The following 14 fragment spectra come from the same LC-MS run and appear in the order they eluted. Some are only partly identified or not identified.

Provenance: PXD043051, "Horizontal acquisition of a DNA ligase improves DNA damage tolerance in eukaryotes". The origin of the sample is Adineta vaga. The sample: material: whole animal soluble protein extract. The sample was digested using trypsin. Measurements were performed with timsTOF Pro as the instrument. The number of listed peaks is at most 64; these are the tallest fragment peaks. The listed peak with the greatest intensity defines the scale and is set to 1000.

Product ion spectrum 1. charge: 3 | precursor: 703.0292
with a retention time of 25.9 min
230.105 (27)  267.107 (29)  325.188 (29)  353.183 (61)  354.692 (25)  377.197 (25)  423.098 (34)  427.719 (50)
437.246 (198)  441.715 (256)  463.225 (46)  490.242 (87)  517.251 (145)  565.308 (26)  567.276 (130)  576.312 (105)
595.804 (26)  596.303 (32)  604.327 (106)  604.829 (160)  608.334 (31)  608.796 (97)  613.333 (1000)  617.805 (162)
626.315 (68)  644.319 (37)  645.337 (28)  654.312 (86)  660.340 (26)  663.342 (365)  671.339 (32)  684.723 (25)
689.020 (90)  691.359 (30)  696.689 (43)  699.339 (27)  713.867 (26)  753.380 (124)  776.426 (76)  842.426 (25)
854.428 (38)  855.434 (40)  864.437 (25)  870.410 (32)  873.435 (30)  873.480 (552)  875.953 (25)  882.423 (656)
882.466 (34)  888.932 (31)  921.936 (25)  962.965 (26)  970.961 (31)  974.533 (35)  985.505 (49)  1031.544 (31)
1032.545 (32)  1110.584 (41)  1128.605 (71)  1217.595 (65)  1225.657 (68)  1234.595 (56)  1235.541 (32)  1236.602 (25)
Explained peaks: 663.342 y6, 776.426 y7, 873.480 y8, 437.246 y8^2, 974.533 y9, 1031.544 y10, 1128.605 y11, 1225.657 y12, 613.333 y12^2, 864.437 y16^2, 985.505 y18^2, 267.107 b2, 517.251 b4, 654.312 b5, 753.380 b6, 377.197 b6^2, 882.423 b7, 441.715 b7^2, 490.242 b8^2, 567.276 b10^2, 1234.595 b11, 617.805 b11^2, 1110.584 y11-H2O, 604.327 y12-H2O^2, 855.434 y16-H2O^2, 608.796 b11-H2O^2, 713.867 b13-H2O^2, 626.315 a5, 854.428 a7, 353.183 int(PPGT), 1032.545 y10 isotope
Putative IDs:
1. HELHHVEPPGTPLS(fo)TTQAK	doubtful, 35%
2. HELHHVEPPGTPLST(fo)TQAK	doubtful, 30%
3. HELHHVEPPGTPLSTT(fo)QAK	doubtful, 25%
The peaks do not settle the modification site.

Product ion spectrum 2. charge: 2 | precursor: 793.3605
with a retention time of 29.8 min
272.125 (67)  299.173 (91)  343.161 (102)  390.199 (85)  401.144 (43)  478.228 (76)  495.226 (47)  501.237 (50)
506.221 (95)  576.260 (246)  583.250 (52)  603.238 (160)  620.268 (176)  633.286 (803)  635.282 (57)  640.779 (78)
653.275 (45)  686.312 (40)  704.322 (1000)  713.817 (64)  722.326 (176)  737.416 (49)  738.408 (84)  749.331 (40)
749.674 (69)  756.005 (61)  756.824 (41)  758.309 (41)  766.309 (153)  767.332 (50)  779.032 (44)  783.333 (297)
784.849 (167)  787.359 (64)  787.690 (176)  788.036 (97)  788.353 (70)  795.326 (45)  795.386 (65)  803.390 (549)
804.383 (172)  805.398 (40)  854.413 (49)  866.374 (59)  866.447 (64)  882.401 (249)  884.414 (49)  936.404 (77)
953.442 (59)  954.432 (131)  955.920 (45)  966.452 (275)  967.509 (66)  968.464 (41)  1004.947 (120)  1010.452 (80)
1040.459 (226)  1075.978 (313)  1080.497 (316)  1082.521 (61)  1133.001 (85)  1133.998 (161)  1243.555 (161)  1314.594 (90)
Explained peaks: nothing assigned
Putative IDs: no peptide assigned

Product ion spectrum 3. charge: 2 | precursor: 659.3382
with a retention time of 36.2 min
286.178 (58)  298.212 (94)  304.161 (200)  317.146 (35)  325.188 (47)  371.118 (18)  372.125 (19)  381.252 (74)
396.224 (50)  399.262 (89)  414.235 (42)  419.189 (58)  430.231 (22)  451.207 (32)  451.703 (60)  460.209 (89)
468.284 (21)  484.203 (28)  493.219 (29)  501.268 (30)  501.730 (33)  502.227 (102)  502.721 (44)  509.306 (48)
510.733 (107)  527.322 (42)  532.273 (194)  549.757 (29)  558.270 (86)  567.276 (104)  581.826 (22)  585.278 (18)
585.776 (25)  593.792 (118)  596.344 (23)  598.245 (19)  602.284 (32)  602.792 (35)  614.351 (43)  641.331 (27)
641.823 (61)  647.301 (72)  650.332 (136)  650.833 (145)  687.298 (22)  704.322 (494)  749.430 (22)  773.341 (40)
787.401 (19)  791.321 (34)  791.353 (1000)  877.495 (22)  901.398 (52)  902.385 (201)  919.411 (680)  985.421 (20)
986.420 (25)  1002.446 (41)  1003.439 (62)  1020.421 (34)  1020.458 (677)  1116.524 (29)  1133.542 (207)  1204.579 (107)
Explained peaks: 304.161 y2, 419.189 y3, 532.273 y4, 647.301 y5, 704.322 y6, 791.353 y7, 919.411 y8, 460.209 y8^2, 1020.458 y9, 510.733 y9^2, 1133.542 y10, 567.276 y10^2, 1204.579 y11, 602.792 y11^2, 298.212 b3, 399.262 b4, 527.322 b5, 614.351 b6, 687.298 y6-NH3, 773.341 y7-H2O, 901.398 y8-H2O, 902.385 y8-NH3, 451.207 y8-H2O^2, 1002.446 y9-H2O, 1003.439 y9-NH3, 501.730 y9-H2O^2, 1116.524 y10-NH3, 558.270 y10-H2O^2, 593.792 y11-H2O^2, 381.252 b4-H2O, 509.306 b5-H2O, 596.344 b6-H2O, 650.332 p-H2O^2, 286.178 int(ALT), 317.146 int(TQS), 414.235 int(ALTQ), 430.231 int(LTQS), 650.833 p-H2O^2 isotope
Putative IDs:
1. IALTQSGDLDER	confident, 99%
Theoretical neutral mass: 1316.6572 Da
Error: +3.5 ppm
Backbone bonds with an ion: 10 of 11
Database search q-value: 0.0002
Specificity: one end was not made by the enzyme

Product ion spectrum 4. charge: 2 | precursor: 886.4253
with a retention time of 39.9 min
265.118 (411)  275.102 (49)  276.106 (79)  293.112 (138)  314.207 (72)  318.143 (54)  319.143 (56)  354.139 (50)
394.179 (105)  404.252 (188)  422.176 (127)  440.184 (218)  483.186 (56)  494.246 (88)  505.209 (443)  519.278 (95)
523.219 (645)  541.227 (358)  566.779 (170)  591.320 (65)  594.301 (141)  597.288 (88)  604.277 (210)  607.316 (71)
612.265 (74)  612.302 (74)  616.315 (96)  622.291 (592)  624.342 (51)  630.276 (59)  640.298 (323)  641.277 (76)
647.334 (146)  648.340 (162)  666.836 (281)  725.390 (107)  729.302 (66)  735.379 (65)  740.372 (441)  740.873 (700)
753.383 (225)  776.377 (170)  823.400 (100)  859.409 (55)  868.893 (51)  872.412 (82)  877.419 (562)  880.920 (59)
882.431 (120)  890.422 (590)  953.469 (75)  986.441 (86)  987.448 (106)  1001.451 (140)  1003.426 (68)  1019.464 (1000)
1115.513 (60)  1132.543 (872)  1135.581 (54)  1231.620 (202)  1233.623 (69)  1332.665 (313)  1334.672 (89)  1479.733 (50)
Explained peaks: nothing assigned
Putative IDs: unknown

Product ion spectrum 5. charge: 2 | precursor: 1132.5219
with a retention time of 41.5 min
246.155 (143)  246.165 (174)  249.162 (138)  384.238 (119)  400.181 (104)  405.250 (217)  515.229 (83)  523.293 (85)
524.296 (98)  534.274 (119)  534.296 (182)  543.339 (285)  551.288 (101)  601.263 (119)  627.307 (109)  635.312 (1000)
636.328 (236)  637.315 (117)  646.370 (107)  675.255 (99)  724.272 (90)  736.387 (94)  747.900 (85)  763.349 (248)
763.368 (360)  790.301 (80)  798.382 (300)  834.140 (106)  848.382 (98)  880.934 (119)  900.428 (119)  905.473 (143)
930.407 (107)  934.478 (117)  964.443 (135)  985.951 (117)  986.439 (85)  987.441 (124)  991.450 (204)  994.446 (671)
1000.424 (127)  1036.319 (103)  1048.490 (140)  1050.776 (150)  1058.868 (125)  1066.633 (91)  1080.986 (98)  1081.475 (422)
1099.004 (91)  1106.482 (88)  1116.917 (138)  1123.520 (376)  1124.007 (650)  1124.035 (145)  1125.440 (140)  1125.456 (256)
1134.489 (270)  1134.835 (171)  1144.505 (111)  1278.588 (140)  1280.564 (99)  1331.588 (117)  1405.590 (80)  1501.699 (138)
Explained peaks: 246.155 y2, 635.312 y5, 798.382 y6, 986.439 y8, 1331.588 y11, 1501.699 y13, 930.407 y16^2, 994.446 y17^2, 405.250 b3, 534.296 b4, 763.368 b6, 1048.490 b9, 1278.588 b11, 985.951 y17-NH3^2, 249.162 a2, 1123.520 p-H2O^2, 1124.007 p-NH3^2, 400.181 int(NS(fo)GI)
Putative IDs:
1. YIKENS(fo)GIDTESTYPYEAR	tentative, 45%
2. YIKENS(fo)GLDTESTYPYEAR	tentative, 45%
The sequence fits with Ile and with Leu.

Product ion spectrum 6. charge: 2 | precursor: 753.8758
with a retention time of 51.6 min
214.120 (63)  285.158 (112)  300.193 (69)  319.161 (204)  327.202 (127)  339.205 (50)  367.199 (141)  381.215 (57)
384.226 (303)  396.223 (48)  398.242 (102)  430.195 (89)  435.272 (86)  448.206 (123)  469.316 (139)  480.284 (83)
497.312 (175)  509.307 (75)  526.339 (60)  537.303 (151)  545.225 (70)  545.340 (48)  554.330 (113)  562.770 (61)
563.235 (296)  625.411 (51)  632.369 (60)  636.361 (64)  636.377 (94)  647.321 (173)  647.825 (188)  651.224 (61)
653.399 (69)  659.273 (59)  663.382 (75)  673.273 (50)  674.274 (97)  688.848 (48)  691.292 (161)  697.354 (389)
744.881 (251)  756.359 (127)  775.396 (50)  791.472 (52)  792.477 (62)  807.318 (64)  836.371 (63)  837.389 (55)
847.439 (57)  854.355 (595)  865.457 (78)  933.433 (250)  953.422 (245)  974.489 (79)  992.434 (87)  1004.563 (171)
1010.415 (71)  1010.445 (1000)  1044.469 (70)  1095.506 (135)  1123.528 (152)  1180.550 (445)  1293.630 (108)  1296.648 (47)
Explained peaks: 319.161 y3, 448.206 y4, 563.235 y5, 691.292 y6, 854.355 y7, 953.422 y8, 1010.445 y9, 1123.528 y10, 1180.550 y11, 1293.630 y12, 647.321 y12^2, 214.120 b2, 327.202 b3, 384.226 b4, 497.312 b5, 554.330 b6, 653.399 b7, 430.195 y4-H2O, 545.225 y5-H2O, 673.273 y6-H2O, 674.274 y6-NH3, 992.434 y9-H2O, 367.199 b4-NH3, 480.284 b5-NH3, 537.303 b6-NH3, 636.377 b7-NH3, 469.316 a5, 526.339 a6, 744.881 p-H2O^2, 285.158 int(NLG), 398.242 int(NLGI), 647.825 y12^2 isotope
Putative IDs:
1. VNLGIGVYQDEN(deam)GK	fairly confident, 95%
Theoretical neutral mass: 1505.7362 Da
Error: +0.6 ppm
Backbone bonds with an ion: 10 of 13
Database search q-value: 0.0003

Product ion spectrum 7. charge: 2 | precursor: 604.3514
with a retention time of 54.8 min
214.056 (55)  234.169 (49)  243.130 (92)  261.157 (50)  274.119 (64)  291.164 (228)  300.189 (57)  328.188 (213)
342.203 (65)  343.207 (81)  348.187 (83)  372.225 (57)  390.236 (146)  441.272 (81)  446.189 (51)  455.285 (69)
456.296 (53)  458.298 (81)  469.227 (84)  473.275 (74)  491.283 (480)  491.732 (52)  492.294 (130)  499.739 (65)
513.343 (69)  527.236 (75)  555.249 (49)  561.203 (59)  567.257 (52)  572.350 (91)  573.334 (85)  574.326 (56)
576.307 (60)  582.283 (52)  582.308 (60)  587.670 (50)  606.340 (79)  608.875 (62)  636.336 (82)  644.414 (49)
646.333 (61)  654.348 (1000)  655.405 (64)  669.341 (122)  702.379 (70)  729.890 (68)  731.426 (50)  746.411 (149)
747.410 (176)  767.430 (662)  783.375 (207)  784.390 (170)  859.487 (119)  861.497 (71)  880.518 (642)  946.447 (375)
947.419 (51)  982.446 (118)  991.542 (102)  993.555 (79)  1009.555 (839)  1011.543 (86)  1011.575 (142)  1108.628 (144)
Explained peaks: 291.164 y3, 390.236 y4, 491.283 y5, 654.348 y6, 767.430 y7, 880.518 y8, 1009.555 y9, 1108.628 y10, 328.188 b3, 441.272 b4, 372.225 y4-H2O, 473.275 y5-H2O, 636.336 y6-H2O, 991.542 y9-H2O, 300.189 a3, 342.203 int(VQ(deam)L), 455.285 int(VQ(deam)LL)
Putative IDs:
1. VVQ(deam)LLYTVGSK	confident, 99%
Theoretical neutral mass: 1206.6860 Da
Error: +1.9 ppm
Backbone bonds with an ion: 8 of 10
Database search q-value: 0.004

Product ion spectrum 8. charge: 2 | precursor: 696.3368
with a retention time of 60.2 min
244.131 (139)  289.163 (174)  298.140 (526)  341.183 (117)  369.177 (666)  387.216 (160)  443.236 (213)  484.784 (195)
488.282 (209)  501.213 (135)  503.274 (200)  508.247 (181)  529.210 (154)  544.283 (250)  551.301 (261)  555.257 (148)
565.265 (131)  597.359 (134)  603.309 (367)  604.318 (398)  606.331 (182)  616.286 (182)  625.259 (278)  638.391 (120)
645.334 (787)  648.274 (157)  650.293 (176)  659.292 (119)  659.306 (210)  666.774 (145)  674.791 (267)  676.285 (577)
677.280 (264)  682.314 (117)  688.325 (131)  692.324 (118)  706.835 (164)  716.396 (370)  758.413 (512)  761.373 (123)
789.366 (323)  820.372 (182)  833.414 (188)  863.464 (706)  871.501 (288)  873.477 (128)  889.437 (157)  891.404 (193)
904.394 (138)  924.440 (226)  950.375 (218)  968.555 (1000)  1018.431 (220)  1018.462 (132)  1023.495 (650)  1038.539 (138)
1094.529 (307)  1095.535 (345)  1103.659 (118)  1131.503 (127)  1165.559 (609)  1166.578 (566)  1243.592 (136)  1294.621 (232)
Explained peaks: 488.282 y4, 603.309 y5, 716.396 y6, 863.464 y7, 1023.495 y8, 1094.529 y9, 1165.559 y10, 1294.621 y11, 298.140 b3, 369.177 b4, 529.210 b5, 676.285 b6, 789.366 b7, 904.394 b8, 1018.431 b9, 341.183 a4, 501.213 a5, 1095.535 y9 isotope
Putative IDs:
1. PEAAC(cam)FIDNVQK	confident, 99%
Theoretical neutral mass: 1390.6551 Da
Error: +2.8 ppm
Backbone bonds with an ion: 9 of 11
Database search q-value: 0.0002
Specificity: one end was not made by the enzyme

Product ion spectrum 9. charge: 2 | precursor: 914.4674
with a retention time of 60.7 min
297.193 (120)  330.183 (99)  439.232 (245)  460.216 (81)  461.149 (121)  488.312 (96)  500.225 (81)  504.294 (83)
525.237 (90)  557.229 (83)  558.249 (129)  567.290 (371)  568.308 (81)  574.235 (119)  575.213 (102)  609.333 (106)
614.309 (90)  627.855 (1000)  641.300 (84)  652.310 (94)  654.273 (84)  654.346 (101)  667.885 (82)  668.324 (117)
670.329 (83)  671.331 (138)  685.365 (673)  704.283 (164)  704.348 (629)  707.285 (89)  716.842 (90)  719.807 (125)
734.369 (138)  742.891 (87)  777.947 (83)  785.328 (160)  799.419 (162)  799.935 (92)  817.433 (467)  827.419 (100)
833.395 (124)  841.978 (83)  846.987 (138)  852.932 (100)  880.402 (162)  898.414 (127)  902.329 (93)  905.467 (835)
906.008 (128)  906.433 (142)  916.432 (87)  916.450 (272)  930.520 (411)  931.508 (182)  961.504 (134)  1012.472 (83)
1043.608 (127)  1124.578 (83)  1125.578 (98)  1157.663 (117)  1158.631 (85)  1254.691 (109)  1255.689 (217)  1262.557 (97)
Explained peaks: 439.232 y3, 567.290 y4, 704.348 y5, 817.433 y6, 930.520 y7, 1043.608 y8, 1157.663 y9, 827.419 b14^2, 799.419 y6-H2O, 654.273 b6-NH3, 905.467 p-H2O^2
Putative IDs:
1. EALND(me)NNILLHQYTR	tentative, 50%
2. E(me)ALNDNNILLHQYTR	doubtful, 30%
The peaks do not settle the modification site.

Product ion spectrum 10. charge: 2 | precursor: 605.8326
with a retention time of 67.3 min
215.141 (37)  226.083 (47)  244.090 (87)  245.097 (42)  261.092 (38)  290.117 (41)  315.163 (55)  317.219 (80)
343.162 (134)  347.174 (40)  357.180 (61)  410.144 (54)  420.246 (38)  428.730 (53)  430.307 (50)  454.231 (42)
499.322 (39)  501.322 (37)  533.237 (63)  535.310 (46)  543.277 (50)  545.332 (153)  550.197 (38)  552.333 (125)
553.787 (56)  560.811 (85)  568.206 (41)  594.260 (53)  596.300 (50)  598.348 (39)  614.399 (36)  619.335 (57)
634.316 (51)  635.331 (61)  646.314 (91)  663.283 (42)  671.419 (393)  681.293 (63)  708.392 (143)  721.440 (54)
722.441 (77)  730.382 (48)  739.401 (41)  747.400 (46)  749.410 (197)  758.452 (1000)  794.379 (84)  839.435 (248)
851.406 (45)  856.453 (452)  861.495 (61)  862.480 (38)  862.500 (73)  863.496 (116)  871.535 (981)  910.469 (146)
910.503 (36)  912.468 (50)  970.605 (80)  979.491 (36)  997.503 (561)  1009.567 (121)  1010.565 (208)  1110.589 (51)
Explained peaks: 317.219 y3, 430.307 y4, 545.332 y5, 708.392 y6, 839.435 y7, 910.469 y8, 997.503 y9, 1110.589 y10, 979.491 y9-H2O
Putative IDs:
1. VISAMYDLLGK with an M+1 precursor	confident, 99%
Theoretical neutral mass: 1208.6475 Da
Backbone bonds with an ion: 8 of 10
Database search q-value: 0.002

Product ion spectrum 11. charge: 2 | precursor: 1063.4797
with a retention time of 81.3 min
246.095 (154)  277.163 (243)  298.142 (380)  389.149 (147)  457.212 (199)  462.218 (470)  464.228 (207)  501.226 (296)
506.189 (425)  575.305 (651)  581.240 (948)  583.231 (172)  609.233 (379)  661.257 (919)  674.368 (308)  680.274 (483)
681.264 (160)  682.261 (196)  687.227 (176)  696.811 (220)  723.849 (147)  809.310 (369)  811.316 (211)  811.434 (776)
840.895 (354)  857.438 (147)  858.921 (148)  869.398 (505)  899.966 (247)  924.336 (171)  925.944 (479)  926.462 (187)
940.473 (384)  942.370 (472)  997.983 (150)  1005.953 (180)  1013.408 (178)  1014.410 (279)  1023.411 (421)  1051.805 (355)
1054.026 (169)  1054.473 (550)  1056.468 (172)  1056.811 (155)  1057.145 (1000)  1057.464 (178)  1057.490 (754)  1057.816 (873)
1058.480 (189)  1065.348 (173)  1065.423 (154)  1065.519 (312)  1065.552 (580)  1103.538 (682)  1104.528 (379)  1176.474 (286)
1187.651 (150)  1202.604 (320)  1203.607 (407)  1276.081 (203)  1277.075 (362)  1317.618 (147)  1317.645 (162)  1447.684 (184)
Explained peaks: 462.218 y4, 575.305 y5, 674.368 y6, 811.434 y7, 940.473 y8, 1103.538 y9, 1202.604 y10, 1317.645 y11, 723.849 y12^2, 1203.607 y10 isotope
Putative IDs:
1. EC(cam)LGFAEDVYEHVLGEEK with an M+2 precursor	confident, 99%
Theoretical neutral mass: 2122.9517 Da
Backbone bonds with an ion: 9 of 17
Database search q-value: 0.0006

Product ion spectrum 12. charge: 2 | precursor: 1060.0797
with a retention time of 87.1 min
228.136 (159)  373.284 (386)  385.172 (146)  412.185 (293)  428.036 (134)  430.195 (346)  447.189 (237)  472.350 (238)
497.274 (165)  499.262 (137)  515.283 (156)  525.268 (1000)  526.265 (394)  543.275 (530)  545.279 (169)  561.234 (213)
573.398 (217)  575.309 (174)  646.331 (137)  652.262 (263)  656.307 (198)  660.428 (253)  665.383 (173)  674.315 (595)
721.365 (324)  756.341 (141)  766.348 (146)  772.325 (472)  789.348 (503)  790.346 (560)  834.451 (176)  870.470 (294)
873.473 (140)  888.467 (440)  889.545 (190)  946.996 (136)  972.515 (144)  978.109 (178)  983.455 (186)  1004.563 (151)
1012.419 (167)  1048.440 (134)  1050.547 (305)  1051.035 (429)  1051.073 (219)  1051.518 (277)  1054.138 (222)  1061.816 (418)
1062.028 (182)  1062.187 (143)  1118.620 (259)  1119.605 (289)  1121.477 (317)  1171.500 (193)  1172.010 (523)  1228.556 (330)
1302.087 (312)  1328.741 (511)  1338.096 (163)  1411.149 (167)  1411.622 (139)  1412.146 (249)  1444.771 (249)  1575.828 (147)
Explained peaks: 373.284 y3, 472.350 y4, 573.398 y5, 660.428 y6, 1119.605 y10, 665.383 y12^2, 1444.771 y13, 1575.828 y14, 888.467 y16^2, 430.195 b4, 543.275 b5, 674.315 b6, 789.348 b7, 412.185 b4-H2O, 525.268 b5-H2O, 656.307 b6-H2O, 772.325 b7-NH3, 515.283 a5, 1050.547 p-H2O^2, 1051.035 p-NH3^2, 447.189 int(SLMD), 790.346 b7 isotope
Putative IDs:
1. DLNSLMDPIN(deam)DTKSTVLLK with an M+1 precursor	fairly confident, 85%
Theoretical neutral mass: 2117.0926 Da
Backbone bonds with an ion: 10 of 18

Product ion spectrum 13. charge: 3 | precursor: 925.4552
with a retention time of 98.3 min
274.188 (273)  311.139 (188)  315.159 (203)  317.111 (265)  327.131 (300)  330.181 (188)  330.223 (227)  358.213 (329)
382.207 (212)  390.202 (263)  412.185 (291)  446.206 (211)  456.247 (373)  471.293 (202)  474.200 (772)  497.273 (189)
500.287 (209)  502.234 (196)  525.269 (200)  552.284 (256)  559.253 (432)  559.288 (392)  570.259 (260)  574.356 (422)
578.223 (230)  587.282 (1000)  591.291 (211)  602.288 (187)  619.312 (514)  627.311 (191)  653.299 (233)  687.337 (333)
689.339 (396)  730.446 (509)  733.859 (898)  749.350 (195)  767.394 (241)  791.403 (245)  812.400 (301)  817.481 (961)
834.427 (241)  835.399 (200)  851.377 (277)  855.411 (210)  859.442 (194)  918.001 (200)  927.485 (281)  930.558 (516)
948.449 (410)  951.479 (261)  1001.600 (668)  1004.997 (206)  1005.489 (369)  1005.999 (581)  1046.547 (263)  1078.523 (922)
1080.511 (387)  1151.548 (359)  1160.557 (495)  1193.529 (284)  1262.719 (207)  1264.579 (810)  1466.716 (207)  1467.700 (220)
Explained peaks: nothing assigned
Putative IDs: no confident match

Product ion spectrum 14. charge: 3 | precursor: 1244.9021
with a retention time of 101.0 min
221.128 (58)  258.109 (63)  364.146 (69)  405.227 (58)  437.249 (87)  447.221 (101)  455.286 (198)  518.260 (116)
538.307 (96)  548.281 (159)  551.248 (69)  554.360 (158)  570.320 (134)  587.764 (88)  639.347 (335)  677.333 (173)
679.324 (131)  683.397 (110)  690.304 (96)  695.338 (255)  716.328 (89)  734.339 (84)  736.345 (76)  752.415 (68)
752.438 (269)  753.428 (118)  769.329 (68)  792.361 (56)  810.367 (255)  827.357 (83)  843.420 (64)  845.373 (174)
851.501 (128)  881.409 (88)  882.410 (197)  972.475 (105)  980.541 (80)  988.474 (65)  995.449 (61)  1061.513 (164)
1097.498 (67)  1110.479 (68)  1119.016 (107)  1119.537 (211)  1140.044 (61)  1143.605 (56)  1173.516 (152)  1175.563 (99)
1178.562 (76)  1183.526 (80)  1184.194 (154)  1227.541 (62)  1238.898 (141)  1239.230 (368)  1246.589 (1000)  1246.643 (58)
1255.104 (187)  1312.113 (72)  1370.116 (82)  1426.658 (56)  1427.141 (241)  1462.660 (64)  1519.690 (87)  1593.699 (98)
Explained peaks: nothing assigned
Putative IDs: no confident match